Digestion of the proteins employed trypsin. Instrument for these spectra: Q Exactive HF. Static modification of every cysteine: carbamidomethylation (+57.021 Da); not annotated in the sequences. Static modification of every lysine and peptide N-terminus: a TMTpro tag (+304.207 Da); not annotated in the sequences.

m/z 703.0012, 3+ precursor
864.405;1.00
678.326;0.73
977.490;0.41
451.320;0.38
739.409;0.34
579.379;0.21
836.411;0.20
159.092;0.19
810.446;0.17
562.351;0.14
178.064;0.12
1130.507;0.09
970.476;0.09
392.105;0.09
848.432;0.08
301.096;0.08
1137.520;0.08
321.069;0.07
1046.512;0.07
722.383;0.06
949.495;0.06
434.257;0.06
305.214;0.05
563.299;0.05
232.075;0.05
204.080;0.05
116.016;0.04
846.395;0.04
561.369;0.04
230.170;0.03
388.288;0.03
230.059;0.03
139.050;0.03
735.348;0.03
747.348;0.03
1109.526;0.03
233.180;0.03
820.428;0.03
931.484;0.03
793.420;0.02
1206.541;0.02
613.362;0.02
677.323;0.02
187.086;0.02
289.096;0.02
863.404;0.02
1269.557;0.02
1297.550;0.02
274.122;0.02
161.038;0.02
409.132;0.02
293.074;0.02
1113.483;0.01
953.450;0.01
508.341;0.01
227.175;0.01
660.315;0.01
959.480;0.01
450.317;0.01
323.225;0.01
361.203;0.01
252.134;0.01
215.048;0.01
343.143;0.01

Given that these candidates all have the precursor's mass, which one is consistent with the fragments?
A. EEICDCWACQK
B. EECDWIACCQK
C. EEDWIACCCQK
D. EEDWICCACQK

The peptide is EEDWICCACQK (D).

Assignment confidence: firm
Fragment ions: 864.405 is b4, 678.326 is b3, 977.490 is b5, 451.320 is y1, 739.409 is y3, 579.379 is y2, 836.411 is a4, 159.092 is immonium W, 810.446 is y4, 562.351 is y2-NH3, 1130.507 is y6, 970.476 is y5, 392.105 is internal CCA, 1137.520 is b6, 321.069 is internal CC, 722.383 is y3-NH3, 949.495 is a5, 434.257 is b1, 305.214 is cleaved tag, 563.299 is b2, 232.075 is internal CA, 204.080 is internal CA-CO, 846.395 is b4-H2O, 561.369 is y2-H2O, 1109.526 is a6, 793.420 is y4-NH3, 289.096 is internal CQ, 1269.557 is a7, 1297.550 is b7, 274.122 is internal IC, 293.074 is internal CC-CO, 1113.483 is y6-NH3, 953.450 is y5-NH3, 660.315 is b3-H2O, 959.480 is b5-H2O